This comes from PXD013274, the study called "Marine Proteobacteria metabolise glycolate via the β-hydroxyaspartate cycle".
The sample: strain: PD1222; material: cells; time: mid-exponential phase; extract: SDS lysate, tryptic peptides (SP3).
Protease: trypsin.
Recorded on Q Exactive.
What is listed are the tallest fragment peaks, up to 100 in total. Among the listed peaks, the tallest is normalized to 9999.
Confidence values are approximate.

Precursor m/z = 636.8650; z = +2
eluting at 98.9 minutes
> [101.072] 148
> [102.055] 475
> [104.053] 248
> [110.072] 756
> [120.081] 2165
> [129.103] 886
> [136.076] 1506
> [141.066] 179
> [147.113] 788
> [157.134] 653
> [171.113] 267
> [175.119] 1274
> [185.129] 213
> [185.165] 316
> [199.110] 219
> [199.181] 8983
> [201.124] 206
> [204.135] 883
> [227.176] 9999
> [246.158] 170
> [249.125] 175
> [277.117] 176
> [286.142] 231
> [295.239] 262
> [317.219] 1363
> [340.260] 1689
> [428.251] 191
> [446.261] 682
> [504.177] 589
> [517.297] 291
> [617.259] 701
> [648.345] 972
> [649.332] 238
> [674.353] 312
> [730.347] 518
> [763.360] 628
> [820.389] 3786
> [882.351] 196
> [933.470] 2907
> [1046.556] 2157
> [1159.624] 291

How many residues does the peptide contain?
Its length is 12 residues.

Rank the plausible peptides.
ILILGDMAELGK
Reliability: near certain, 99%

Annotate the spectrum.
ion	m/z
Imm-E	102.06
Imm-M	104.05
y1-H2O	129.10
y1	147.11
int(LG)	171.11
a2	199.18
y2	204.14
b2	227.18
int(LGD)	286.14
y3	317.22
b3	340.26
y4-H2O	428.25
y4	446.26
y5	517.30
y6	648.35
y7	763.36
y8	820.39
y9	933.47
y10	1046.56

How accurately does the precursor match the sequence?
Computed m/z 636.8652, giving -0.4 ppm error.

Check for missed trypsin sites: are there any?
No site was missed.

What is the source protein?
Mur ligase, middle domain protein (Pden_2407, A1B4Q1), residues 920 to 931.